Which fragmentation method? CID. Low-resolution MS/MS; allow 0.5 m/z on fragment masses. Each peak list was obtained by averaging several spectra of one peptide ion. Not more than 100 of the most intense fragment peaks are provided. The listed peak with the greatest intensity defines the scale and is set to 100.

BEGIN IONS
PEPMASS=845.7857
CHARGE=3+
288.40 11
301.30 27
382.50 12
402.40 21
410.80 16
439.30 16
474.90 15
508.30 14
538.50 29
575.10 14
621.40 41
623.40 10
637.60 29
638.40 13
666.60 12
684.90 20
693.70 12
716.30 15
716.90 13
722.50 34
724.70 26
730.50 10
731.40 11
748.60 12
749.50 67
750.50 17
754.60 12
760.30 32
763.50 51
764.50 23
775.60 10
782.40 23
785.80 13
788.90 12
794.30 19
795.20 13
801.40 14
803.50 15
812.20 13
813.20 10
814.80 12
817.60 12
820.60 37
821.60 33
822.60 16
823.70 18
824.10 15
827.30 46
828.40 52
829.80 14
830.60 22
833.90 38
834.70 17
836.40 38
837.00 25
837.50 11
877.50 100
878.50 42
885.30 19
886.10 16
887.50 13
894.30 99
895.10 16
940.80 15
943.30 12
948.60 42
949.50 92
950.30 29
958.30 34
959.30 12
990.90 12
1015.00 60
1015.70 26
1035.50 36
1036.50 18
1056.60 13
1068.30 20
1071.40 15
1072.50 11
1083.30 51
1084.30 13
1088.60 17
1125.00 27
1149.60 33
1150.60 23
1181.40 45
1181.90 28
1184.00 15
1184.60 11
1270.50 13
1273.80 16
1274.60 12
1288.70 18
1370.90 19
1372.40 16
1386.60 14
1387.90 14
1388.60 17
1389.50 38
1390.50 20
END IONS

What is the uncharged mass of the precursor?
Result 2534.335 Da; calc: (m/z − 1.00728) × 3.

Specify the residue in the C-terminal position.
Arginine (R)

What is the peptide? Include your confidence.
GAELHLQPLEGGALNSAGGPGAHILR
Probability correct: 0.99

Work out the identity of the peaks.
y2+ = 288.40, y7++ = 382.50, b5+ = 508.30, y4+ = 538.50, b6+ = 621.40, b13++ = 637.60, y6+ = 666.60, y22+++ = 722.50, y16++ = 724.70, b7-H2O+ = 731.40, b7+ = 749.50, b7+ isotope = 750.50, y23+++ = 760.30, y7+ = 763.50, y7+ isotope = 764.50, y17++ = 788.90, y8-NH3+ or y24+++ = 803.50, y8+ = 820.60, b8-H2O+ = 828.40, y9+ = 877.50, y9+ isotope = 878.50, y19++ = 894.30, y10+ = 948.60, y20++ = 958.30, y21++ = 1015.00, y11+ = 1035.50, y11+ isotope = 1036.50, b23++ = 1068.30, y22++ = 1083.30, b10+ = 1088.60, y12+ = 1149.60, y12+ isotope = 1150.60, b25++ = 1181.40, b12-H2O+ = 1184.60, b13+ = 1273.80

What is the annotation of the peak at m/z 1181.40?
m/z 1181.40 is b25++: the first 25 residues (GAELHLQPLEGGALNSAGGPGAHIL), charge 2+.

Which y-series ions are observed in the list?
y2, y4, y6, y7, y8, y9, y10, y11, y12, y16, y17, y19, y20, y21, y22 and y23.

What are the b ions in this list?
b5, b6, b7, b10, b13, b23 and b25.